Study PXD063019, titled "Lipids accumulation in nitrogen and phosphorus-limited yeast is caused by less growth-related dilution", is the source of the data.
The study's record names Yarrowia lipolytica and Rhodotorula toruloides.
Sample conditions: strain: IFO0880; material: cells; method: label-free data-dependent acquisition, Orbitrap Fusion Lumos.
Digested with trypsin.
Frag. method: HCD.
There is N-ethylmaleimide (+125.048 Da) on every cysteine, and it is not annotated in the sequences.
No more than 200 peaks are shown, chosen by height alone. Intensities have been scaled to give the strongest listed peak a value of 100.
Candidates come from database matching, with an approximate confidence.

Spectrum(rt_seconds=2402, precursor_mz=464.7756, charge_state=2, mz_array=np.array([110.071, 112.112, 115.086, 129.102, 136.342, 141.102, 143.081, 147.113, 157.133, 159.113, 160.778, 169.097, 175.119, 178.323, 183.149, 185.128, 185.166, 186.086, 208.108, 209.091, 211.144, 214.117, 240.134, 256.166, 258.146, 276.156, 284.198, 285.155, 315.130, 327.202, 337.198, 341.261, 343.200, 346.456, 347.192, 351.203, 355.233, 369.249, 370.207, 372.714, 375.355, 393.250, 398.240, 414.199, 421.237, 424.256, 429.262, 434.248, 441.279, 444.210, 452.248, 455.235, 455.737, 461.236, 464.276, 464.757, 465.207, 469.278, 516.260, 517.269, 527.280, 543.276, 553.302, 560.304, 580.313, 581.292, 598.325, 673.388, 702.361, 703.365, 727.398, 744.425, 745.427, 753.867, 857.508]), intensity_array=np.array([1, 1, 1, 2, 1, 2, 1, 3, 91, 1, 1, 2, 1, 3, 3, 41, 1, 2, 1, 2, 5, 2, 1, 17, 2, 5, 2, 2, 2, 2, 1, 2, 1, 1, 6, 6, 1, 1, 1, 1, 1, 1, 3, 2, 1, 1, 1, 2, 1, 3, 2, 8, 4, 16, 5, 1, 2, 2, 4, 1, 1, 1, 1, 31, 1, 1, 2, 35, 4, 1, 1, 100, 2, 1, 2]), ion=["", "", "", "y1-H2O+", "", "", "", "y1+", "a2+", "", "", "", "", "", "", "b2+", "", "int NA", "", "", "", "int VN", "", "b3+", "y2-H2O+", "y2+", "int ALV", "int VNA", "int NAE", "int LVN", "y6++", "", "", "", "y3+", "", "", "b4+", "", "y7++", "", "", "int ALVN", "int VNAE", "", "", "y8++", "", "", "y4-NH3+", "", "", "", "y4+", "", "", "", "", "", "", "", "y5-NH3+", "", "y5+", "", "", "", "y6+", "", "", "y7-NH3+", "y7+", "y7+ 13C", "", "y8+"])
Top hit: ALALVNAEK
Conf.: confident
Modifications: none
Precursor mass error: -2.5 ppm
Cleavages seen: 8 of 8
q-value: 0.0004
Measured neutral mass: 927.537 Da